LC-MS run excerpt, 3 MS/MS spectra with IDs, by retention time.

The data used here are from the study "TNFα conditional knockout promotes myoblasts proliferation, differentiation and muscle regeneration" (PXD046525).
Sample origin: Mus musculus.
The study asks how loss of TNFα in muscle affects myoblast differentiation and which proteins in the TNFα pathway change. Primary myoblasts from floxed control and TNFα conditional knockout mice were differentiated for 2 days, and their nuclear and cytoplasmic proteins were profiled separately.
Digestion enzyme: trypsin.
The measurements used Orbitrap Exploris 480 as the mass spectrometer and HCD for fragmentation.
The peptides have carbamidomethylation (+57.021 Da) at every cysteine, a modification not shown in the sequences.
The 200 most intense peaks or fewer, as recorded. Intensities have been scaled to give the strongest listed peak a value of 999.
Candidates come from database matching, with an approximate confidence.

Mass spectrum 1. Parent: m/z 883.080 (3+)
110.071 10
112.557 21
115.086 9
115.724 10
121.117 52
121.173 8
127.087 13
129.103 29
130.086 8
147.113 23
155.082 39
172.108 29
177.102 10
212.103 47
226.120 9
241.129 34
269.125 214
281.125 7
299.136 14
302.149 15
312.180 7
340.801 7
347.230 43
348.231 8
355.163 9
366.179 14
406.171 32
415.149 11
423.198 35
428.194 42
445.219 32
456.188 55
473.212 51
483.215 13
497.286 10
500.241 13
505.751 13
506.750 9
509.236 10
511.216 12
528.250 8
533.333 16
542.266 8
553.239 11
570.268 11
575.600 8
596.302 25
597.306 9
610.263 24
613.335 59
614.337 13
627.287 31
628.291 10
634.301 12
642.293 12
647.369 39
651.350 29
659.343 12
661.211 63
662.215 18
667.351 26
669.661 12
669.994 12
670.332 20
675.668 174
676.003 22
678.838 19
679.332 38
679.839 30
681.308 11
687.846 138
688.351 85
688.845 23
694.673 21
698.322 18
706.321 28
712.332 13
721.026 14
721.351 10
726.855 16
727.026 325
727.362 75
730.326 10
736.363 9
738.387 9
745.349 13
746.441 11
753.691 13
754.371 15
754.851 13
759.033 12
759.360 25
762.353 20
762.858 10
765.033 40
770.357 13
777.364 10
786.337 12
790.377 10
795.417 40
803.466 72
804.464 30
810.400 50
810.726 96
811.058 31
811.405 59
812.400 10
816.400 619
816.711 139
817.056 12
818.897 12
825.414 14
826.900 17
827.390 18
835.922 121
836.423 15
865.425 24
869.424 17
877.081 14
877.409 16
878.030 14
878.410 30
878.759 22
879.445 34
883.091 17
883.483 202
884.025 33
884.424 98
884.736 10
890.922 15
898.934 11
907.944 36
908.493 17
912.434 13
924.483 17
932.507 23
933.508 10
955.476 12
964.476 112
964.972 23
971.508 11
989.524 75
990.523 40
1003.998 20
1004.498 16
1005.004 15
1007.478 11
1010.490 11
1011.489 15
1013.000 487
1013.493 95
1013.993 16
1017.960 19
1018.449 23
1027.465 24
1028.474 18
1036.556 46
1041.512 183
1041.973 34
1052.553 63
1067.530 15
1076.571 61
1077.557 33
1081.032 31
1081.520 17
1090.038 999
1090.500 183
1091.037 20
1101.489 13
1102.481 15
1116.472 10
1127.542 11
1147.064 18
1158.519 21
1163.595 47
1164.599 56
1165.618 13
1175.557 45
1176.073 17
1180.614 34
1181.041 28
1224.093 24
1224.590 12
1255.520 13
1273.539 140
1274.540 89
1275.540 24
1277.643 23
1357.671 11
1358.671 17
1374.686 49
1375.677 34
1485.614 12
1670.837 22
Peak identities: 147.113 (y1 +K); 347.230 (y3 +SI); 533.333 (y5 +SV); 647.369 (y6 +N); 746.441 (y7 +V); 803.466 (y8 +G); 932.507 (y9 +E); 989.524 (y10 +G); 1076.571 (y11 +S); 1163.595 (y12 +S); 1277.643 (y13 +N); 1374.686 (y14 +P); 687.846 (y14(2+)); 745.349 (y15(2+) +D); 1017.960 (y20(2+)); 613.335 (b5); 825.414 (b7 +PD); 912.434 (b8 +S); 1027.465 (b9 +D); 1158.519 (b10 +M); 1273.539 (b11 +D); 786.337 (b14(2+) +PNS); 1101.489 (b21(2+)); 129.103 (y1-18); 130.086 (y1-17); 971.508 (y10-18); 1357.671 (y14-17); 678.838 (y14-18(2+)); 679.332 (y14-17(2+)); 736.363 (y15-18(2+)); 596.302 (b5-17); 1255.520 (b11-18); 877.081 (parent-18(3+)); 348.231 (y3 M+1); 597.306 (b5-17 M+1); 614.337 (b5 M+1); 679.839 (y14-17(2+) M+1); 688.351 (y14(2+) M+1); 804.464 (y8 M+1); 877.409 (parent-18(3+) M+1); 933.508 (y9 M+1); 990.523 (y10 M+1); 1028.474 (b9 M+1); 1164.599 (y12 M+1); 1274.540 (b11 M+1); 1275.540 (b11 M+2); 1358.671 (y14-17 M+1)
Possible peptides:
1. IKDQQPDSDMDPNSSGEGVNSVSIK: 99%
Molecular formula: C107H175N31O45S
Taxon: Mus musculus
Observed mass: 2646.218 Da
Order taken from the database: I1-Q5, P6-D7, S23-I24

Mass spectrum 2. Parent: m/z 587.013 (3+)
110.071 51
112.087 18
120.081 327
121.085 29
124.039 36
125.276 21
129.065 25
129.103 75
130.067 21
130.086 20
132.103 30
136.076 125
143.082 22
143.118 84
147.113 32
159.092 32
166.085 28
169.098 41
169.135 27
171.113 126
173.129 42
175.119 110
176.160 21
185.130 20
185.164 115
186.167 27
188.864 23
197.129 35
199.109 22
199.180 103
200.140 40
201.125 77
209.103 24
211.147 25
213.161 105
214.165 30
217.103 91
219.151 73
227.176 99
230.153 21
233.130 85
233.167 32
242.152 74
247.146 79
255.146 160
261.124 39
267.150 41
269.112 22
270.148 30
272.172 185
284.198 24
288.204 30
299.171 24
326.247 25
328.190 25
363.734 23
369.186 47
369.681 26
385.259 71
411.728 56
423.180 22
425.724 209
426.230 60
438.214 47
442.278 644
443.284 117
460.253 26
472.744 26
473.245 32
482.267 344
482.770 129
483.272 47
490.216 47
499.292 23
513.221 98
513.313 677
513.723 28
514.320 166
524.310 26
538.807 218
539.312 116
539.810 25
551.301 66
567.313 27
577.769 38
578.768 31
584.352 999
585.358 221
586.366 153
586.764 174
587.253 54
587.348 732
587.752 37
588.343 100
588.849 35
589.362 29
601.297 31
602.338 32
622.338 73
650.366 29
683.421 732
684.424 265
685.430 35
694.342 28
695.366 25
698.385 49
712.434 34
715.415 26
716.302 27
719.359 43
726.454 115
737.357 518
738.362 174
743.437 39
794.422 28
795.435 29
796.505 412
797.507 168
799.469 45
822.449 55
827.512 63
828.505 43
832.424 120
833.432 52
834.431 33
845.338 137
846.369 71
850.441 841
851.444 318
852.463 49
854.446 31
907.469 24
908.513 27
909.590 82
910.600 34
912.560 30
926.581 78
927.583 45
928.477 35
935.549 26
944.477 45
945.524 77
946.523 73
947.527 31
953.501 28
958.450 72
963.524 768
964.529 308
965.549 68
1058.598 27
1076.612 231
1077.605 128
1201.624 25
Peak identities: 175.119 (y1 +R); 272.172 (y2 +P); 385.259 (y3 +I); 442.278 (y4 +G); 513.313 (y5 +A); 584.352 (y6 +A); 683.421 (y7 +V); 796.505 (y8 +I); 909.590 (y9 +I); 209.103 (b2 +AH); 438.214 (b4 +TQ); 551.301 (b5 +L); 622.338 (b6 +A); 737.357 (b7 +D); 369.186 (b7(2+)); 850.441 (b8 +I); 425.724 (b8(2+)); 963.524 (b9 +I); 482.267 (b9(2+)); 1076.612 (b10 +I); 538.807 (b10(2+)); 255.146 (y2-17); 832.424 (b8-18); 945.524 (b9-18); 1058.598 (b10-18); 822.449 (a8); 129.065 (internal AG); 143.082 (internal AA); 143.118 (internal VA-28); 171.113 (internal VA); 185.130 (internal LA); 185.164 (internal IV-28); 199.180 (internal II-28); 213.161 (internal IV); 227.176 (internal II); 242.152 (internal QL); 284.198 (internal IVA); 299.171 (internal VAAG); 110.071 (imm(H)); 112.087 (imm(R-17)); 186.167 (internal IV-28 M+1); 214.165 (internal IV M+1); 443.284 (y4 M+1); 482.770 (b9(2+) M+1); 483.272 (b9(2+) M+2); 514.320 (y5 M+1); 539.312 (b10(2+) M+1); 539.810 (b10(2+) M+2); 585.358 (y6 M+1); 586.366 (y6 M+2); 684.424 (y7 M+1); 685.430 (y7 M+2); 738.362 (b7 M+1); 797.507 (y8 M+1); 833.432 (b8-18 M+1); 834.431 (b8-18 M+2); 851.444 (b8 M+1); 910.600 (y9 M+1); 946.523 (b9-18 M+1); 947.527 (b9-18 M+2); 964.529 (b9 M+1)
Possible peptides:
1. AHTQLADIIIVAAGIPR: 99%
Molecular formula: C79H135N23O22
Taxon: Mus musculus
Observed mass: 1758.017 Da
Order taken from the database: A1-H2, T3-Q4

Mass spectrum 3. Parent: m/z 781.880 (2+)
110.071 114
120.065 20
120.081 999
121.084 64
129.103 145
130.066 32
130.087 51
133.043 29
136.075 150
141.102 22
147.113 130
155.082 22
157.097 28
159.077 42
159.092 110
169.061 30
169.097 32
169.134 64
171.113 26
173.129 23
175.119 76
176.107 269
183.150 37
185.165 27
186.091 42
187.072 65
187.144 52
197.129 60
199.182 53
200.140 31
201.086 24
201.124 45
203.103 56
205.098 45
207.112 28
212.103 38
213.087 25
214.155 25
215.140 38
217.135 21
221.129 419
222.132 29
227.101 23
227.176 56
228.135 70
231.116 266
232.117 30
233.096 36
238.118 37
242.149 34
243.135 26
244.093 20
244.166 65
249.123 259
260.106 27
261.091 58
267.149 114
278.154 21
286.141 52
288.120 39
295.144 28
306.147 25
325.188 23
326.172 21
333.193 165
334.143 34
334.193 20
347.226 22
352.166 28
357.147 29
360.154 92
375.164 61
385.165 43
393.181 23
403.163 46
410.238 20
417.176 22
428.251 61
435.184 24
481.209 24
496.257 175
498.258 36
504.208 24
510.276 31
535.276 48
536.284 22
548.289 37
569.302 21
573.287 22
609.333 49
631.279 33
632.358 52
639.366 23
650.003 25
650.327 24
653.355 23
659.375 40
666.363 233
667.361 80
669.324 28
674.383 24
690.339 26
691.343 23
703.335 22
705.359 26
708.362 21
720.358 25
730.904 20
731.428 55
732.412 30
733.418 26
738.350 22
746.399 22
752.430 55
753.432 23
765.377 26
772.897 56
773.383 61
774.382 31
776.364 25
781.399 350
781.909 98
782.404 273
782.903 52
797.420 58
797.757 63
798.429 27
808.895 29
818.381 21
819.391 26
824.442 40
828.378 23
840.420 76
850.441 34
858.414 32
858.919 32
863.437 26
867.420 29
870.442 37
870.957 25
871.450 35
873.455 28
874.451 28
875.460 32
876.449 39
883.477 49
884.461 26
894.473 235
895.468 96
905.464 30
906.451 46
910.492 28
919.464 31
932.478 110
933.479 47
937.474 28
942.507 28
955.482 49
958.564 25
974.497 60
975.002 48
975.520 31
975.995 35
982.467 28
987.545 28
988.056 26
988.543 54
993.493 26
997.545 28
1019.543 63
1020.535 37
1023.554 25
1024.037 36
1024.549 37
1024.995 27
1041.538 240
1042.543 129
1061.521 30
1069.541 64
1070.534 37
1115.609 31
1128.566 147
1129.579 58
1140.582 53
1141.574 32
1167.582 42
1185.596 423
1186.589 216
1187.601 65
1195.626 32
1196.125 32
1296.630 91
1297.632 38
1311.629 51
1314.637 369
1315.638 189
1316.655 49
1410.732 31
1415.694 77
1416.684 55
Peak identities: 147.113 (y1 +K); 333.193 (y2 +W); 496.257 (y3 +Y); 666.363 (y5 +GL); 894.473 (y7 +LD); 1041.538 (y8 +F); 1128.566 (y9 +S); 1185.596 (y10 +G); 1314.637 (y11 +E); 1415.694 (y12 +T); 249.123 (b2 +FT); 435.184 (b4 +EG); 129.103 (y1-18); 130.087 (y1-17); 1167.582 (y10-18); 1296.630 (y11-18); 231.116 (b2-18); 360.154 (b3-18); 417.176 (b4-18); 504.208 (b5-18); 221.129 (a2); 159.077 (internal EG-28); 169.061 (internal EG-18); 171.113 (internal GL); 187.072 (internal EG); 286.141 (internal LDG); 288.120 (internal TEG); 120.081 (imm(F)); 136.075 (imm(Y)); 159.092 (imm(W)); 121.084 (imm(F) M+1); 222.132 (a2 M+1); 232.117 (b2-18 M+1); 334.193 (y2 M+1); 667.361 (y5 M+1); 895.468 (y7 M+1); 1042.543 (y8 M+1); 1129.579 (y9 M+1); 1297.632 (y11-18 M+1); 1315.638 (y11 M+1)
Possible peptides:
1. FTEGSFLDGLYWK: 99%
Molecular formula: C76H103N15O21
Taxon: Mus musculus
Observed mass: 1561.745 Da
Order taken from the database: L7-D8, G9-L10